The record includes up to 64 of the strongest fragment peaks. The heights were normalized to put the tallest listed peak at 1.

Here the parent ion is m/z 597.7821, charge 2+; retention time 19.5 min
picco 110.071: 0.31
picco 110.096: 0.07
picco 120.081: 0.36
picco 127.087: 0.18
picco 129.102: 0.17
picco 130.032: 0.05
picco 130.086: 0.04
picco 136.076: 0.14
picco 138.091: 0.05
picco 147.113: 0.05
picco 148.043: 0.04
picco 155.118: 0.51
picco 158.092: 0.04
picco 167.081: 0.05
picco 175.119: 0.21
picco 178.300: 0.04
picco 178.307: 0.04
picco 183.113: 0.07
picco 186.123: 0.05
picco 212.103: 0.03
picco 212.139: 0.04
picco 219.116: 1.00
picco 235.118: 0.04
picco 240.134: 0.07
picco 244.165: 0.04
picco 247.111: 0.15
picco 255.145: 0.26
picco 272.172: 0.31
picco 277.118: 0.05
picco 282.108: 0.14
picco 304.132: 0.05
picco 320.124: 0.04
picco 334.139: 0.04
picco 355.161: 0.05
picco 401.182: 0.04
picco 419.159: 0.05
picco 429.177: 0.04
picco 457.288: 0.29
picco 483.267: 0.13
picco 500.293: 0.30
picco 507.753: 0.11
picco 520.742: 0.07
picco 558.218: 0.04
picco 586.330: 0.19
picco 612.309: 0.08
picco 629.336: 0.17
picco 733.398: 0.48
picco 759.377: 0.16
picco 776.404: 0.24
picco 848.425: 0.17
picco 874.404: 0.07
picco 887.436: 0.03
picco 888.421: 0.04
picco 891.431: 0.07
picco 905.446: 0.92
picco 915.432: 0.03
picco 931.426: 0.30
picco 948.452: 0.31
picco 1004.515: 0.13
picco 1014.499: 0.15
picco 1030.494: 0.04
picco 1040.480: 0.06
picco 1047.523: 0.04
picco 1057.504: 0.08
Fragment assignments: 175.119 y1 +R | 272.172 y2 +P | 500.293 y4 +GK[+43.0058] | 629.336 y5 +E | 776.404 y6 +F | 891.431 y7 +D | 948.452 y8 +G | 1047.523 y9 +V | 247.111 b2 +M[+15.9949]V | 304.132 b3 +G | 419.159 b4 +D | 158.092 y1-NH3 | 255.145 y2-NH3 | 483.267 y4-NH3 | 612.309 y5-NH3 | 759.377 y6-NH3 | 874.404 y7-NH3 | 931.426 y8-NH3 | 1030.494 y9-NH3 | 183.113 b2-CH4SO | 240.134 b3-CH4SO | 355.161 b4-CH4SO | 219.116 a2 | 277.118 int(FE) | 320.124 int(GDF) | 334.139 int(FEG) | 120.081 imm(F)
Shortlist:
1. M[+15.9949]VGDFEGK[+43.0058]PR, probability 0.85
Modified residues: oxidation on M1 and carbamylation on K8 | Calculated monoisotopic mass: 1193.5499 Da | Precursor error: -0.2 ppm | Explained intensity: 48% | Bonds covered: 8 of 9 | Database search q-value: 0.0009 | Protein match: Titin-like (O3P69_009309, A0AAW0TA07) | Measured neutral mass: 1193.550 Da | Residues whose order the peaks leave open: G7-K8

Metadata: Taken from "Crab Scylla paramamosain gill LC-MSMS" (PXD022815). Sample origin: Scylla paramamosain. Cleavage enzyme: trypsin. Mass spectrometer: Orbitrap Fusion Lumos. Fragmentation method: HCD.